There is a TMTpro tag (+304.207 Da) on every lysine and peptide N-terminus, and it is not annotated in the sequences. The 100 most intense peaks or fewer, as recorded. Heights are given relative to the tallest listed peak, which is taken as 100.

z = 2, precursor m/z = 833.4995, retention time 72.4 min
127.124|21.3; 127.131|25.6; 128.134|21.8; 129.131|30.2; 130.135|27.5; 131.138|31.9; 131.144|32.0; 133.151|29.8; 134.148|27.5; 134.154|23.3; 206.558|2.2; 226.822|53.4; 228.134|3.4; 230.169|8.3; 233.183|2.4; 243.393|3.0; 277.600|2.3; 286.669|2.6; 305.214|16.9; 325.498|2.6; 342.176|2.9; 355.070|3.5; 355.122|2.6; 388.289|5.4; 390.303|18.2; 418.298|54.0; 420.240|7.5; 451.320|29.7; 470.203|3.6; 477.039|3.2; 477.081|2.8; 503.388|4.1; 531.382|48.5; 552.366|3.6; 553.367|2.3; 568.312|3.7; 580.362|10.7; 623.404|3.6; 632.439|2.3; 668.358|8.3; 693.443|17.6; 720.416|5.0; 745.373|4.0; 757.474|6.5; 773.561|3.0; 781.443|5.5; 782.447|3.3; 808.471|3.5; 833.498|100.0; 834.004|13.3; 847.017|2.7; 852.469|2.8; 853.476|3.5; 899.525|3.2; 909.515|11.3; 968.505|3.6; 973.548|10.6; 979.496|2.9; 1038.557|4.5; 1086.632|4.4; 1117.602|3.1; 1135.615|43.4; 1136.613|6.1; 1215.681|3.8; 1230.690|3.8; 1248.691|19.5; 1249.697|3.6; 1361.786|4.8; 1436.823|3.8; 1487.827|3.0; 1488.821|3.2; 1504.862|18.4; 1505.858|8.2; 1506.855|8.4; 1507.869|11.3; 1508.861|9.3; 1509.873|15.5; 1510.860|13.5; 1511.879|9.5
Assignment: ILPETDLEK
Certainty: very high
Modifications: only the fixed ones
Precursor error: -0.1 ppm
Intensity explained: 72%
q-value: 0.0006
Order not shown by the fragments: none
Annotation: 127.12 [reporter], 127.13 [reporter], 128.13 [reporter], 129.13 [reporter], 130.14 [reporter], 131.14 [reporter], 131.14 [reporter], 133.15 [reporter], 134.15 [reporter], 134.15 [reporter], 305.21 [tag ion], 390.30 [a1], 418.30 [b1], 451.32 [y1], 503.39 [a2], 531.38 [b2], 568.31 [y7(2+)], 580.36 [y2], 693.44 [y3], 757.47 [b4], 808.47 [y4], 833.50 [precursor(2+)], 834.00 [precursor(2+) 13C], 909.52 [y5], 973.55 [b6], 1038.56 [y6], 1086.63 [b7], 1117.60 [y7-H2O], 1135.62 [y7], 1136.61 [y7 13C], 1215.68 [b8], 1230.69 [y8-H2O], 1248.69 [y8], 1249.70 [y8 13C]

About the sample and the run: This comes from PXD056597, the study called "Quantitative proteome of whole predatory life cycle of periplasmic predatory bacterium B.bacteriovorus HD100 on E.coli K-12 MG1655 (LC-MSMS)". The sample was obtained from Bdellovibrio bacteriovorus HD100. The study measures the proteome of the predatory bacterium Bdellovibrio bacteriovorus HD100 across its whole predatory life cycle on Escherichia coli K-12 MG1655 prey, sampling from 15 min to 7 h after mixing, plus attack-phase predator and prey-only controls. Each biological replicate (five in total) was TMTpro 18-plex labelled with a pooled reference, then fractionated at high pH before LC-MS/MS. The sample: strain: HD100 and K-12 MG1655; material: cell pellet; genotype: wild type; medium: Ca/HEPES buffer. Proteolysis was carried out with trypsin. Recorded on Orbitrap Fusion Lumos.